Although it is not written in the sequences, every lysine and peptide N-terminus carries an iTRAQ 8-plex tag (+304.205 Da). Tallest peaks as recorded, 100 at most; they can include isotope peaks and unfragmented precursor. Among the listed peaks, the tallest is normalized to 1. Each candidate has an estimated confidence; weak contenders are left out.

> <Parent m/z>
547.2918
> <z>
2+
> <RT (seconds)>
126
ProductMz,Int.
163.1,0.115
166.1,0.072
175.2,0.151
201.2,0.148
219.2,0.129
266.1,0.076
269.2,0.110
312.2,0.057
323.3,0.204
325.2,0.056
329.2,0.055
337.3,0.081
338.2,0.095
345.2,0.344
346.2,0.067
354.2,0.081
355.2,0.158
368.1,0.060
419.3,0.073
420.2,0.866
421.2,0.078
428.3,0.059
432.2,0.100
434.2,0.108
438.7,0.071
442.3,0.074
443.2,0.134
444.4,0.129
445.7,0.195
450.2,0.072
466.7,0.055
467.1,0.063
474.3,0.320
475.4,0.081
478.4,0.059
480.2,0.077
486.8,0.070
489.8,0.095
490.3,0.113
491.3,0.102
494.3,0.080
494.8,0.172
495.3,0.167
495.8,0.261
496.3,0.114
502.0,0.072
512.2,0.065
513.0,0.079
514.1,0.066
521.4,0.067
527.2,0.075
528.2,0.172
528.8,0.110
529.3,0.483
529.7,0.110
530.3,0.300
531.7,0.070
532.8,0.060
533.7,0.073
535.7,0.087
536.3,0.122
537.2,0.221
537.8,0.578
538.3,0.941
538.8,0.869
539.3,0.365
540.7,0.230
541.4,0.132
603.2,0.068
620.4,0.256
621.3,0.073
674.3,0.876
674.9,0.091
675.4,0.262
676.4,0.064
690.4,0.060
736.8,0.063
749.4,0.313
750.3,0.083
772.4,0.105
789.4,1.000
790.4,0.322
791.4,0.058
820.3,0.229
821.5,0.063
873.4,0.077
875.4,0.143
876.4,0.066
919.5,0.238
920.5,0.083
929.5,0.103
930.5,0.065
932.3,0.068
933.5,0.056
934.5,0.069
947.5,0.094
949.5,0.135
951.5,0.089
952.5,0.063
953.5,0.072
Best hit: DAEEAVR
ID confidence: 0.98
Elemental formula: C38[13C]7H76N13[15N]O17 | Precursor mass error: -2.5 ppm | Matched intensity: 31% | Cleavages seen: 6 of 6 | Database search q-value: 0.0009 | Source protein: Propionyl-CoA carboxylase alpha chain, mitochondrial (PCCA, P05165) | Neutral mass: 1092.569 Da | Order not fixed by the main ion series: none
Interpreted peaks: 175.2 y1, 345.2 y3, 420.2 b1, 421.2 b1+i, 474.3 y4, 475.4 y4+i, 491.3 b2, 538.3 prec-18(2+), 620.4 b3, 621.3 b3+i, 674.3 y6, 749.4 b4, 750.3 b4+i, 820.3 b5, 821.5 b5+i, 919.5 b6, 920.5 b6+i

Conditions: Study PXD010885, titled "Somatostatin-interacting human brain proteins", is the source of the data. Species of origin: Homo sapiens. Streptavidin bead capture with biotinylated SST baits, acidic elution, TCEP reduction, 4-vinylpyridine alkylation, trypsin digestion, iTRAQ 8-plex labelling, pooled; C18 or high pH fractionation; nanoLC C18 on Orbitrap Fusion, SPS-MS3 (CID MS2, HCD MS3). Conditions of this sample: material: brain frontal lobe extract; clinical group: non-dementia postmortem; extract: streptavidin affinity capture eluate with biotinylated somatostatin peptide baits; mixed baits: SST28, SST14, SST14Δ7–10 control. Proteins were subjected to digestion with trypsin. How were the spectra acquired? On Orbitrap Fusion ETD, using CID. Expect fragment mass errors of up to 0.5 m/z.